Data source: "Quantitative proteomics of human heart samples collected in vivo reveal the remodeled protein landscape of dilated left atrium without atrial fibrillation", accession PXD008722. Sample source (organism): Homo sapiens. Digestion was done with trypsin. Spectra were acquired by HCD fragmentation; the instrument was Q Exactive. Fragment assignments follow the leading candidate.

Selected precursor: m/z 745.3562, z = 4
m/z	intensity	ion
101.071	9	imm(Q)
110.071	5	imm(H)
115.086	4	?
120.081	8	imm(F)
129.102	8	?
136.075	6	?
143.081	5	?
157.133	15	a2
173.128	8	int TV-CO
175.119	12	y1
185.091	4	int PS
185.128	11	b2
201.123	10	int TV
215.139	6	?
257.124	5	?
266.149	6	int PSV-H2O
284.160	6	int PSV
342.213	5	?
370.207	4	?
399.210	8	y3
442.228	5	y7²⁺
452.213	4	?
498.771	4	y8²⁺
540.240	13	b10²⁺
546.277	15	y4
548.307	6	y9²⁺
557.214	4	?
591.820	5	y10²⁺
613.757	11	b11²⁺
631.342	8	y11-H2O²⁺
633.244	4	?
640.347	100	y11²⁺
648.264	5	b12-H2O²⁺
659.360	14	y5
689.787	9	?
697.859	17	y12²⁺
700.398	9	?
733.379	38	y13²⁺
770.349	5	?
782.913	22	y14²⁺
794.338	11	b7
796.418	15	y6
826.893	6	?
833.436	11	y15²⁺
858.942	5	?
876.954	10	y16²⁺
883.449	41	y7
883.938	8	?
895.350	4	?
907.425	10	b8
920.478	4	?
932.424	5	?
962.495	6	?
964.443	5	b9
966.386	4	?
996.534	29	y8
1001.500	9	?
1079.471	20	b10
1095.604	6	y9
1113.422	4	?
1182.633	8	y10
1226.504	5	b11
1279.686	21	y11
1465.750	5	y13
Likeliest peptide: IAQNDHDLGDM(+15.99)STVADPSVISHLFSHR - 99%
PTMs: oxidation on M11
Chemical formula: C126H196N38O44S
Monoisotopic mass: 2977.3988 Da
Error: -1.1 ppm
Intensity explained: 81%
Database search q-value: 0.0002
Source protein: Acetyl-coenzyme A synthetase, cytoplasmic (ACSS2, Q9NR19)
Organism: Homo sapiens
Neutral mass: 2977.396 Da
Order not shown by the fragments: I1-A2, Q3-D7, S25-H26